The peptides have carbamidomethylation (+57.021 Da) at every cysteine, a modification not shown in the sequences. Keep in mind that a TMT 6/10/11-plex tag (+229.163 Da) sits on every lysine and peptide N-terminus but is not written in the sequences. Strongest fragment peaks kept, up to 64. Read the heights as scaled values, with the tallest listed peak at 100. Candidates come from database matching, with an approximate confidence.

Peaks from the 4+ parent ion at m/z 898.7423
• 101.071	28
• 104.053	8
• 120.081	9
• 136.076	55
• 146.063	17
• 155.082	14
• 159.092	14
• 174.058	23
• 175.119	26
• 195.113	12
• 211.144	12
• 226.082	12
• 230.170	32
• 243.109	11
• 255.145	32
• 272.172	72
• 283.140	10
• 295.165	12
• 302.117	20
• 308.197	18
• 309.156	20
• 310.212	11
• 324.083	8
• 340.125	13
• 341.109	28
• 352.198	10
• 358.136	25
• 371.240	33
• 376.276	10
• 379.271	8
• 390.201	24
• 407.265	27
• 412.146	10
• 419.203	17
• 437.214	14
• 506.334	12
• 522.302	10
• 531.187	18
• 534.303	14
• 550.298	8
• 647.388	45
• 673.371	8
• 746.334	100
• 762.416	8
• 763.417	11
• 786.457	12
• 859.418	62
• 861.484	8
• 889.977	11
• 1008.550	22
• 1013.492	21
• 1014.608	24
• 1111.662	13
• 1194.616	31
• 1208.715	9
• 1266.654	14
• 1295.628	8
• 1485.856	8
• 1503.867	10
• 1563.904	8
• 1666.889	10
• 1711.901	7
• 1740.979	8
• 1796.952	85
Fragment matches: 295.165 y(2) +YL; 390.201 b(1) +C; 746.334 b(5); 859.418 b(6) +L; 1013.492 b(8) +PG; 1295.628 b(12); 1796.952 b(17)-H2O; 283.140 int. GPGA; 308.197 int. IPP; 309.156 int. PGPG; 310.212 int. PLV; 407.265 int. PPLV; 437.214 int. PGPGAG; 506.334 int. PPLVV; 136.076 imm Y; 230.170 intact tag
Interpretation: CPSGDLPGPGAGIPPLVVPSRPAPPPPTVSSLYL
Confidence in the match: 60%
Other contenders: other (40%)
Precursor neutral mass: 3590.940 Da

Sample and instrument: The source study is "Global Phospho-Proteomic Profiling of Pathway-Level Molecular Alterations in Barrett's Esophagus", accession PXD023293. Organism(s): Homo sapiens. Sample details: material: esophageal biopsy; multiplexed: Barrett's esophagus, paired adjacent normal and non-Barrett's control biopsies. Protein cleavage by trypsin. Spectra were acquired on Q Exactive HF-X. Fragment m/z values are singly charged equivalents where a charge could be assigned, and as recorded otherwise.